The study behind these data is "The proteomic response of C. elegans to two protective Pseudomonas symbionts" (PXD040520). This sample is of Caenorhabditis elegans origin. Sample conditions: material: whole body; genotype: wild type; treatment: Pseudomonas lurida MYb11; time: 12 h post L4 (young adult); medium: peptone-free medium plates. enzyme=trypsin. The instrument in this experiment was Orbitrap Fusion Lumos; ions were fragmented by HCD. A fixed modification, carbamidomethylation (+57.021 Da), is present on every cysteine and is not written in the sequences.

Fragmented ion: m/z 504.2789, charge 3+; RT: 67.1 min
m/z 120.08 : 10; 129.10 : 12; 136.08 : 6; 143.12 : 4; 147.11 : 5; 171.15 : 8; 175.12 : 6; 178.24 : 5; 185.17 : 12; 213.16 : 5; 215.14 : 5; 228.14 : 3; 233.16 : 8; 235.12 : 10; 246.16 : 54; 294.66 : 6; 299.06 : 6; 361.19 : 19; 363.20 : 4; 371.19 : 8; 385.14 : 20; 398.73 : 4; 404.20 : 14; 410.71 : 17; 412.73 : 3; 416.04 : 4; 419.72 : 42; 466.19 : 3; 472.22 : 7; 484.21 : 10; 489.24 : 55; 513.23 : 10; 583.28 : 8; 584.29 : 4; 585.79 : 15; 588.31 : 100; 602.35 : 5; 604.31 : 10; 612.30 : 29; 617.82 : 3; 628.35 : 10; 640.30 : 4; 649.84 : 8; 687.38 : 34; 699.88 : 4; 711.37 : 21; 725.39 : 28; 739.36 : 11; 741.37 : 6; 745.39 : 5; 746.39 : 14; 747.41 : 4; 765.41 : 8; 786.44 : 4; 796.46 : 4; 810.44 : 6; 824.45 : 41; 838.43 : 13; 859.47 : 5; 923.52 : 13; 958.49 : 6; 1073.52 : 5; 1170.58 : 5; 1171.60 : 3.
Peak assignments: 175.12 -> y(1), 246.16 -> y(2), 361.19 -> y(3), 489.24 -> y(4), 588.31 -> y(5), 294.66 -> y(5)++, 687.38 -> y(6), 786.44 -> y(7), 958.49 -> y(9), 1073.52 -> y(10), 1170.58 -> y(11), 585.79 -> y(11)++, 649.84 -> y(12)++, 213.16 -> b(2), 725.39 -> b(7), 363.20 -> b(7)++, 824.45 -> b(8), 412.73 -> b(8)++, 923.52 -> b(9), 472.22 -> y(4)-NH3, 185.17 -> a(2), 796.46 -> a(8), 228.14 -> internal-VQ, 371.19 -> internal-GDVV, 385.14 -> internal-PN[Deamidated]GD, 484.21 -> internal-PN[Deamidated]GDV, 583.28 -> internal-PN[Deamidated]GDVV
Peptide: IVKPN[Deamidated]GDVVVQDAR
Estimated confidence: confident, 98%
Alternative assignments: none
Modified residues: deamidation on N5
Chemical formula: C65H111N19O22
Calculated monoisotopic mass: 1509.8151 Da
Precursor mass error: -0.2 ppm
Explained intensity: 59%
Backbone bonds with an ion: 11 of 13
Precursor neutral mass: 1509.815 Da